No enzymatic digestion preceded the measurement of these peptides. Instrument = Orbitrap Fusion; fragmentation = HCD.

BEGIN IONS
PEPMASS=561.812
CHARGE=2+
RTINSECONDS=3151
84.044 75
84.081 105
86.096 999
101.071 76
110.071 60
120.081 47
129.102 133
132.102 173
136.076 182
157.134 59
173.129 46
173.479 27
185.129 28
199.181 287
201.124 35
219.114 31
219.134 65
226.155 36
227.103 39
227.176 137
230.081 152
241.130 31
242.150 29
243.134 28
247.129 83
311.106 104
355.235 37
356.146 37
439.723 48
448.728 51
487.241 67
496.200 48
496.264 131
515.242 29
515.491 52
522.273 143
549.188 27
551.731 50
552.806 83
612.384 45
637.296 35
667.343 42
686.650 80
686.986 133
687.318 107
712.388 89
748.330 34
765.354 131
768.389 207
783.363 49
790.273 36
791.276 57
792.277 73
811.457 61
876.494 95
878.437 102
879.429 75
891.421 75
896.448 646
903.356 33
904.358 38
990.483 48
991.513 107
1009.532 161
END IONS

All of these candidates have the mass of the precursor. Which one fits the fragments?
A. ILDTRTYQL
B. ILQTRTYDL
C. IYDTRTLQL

Candidate B. Matching b and y ions: 7 for A, 13 for B and 4 for C.

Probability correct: 0.99
Interpreted peaks:
* 84.044 = Q-NH3 immonium
* 86.096 = L/I immonium
* 101.071 = Q immonium
* 132.102 = y1
* 136.076 = Y immonium
* 199.181 = a2
* 227.176 = b2
* 242.150 = int(LQ)
* 247.129 = y2
* 355.235 = b3
* 439.723 = y7-H2O 2+
* 448.728 = y7 2+
* 496.264 = b8 2+
* 552.806 = parent-H2O 2+
* 612.384 = b5
* 667.343 = y5
* 768.389 = y6
* 876.494 = b7
* 878.437 = y7-H2O
* 879.429 = y7-NH3
* 896.448 = y7
* 991.513 = b8
* 1009.532 = y8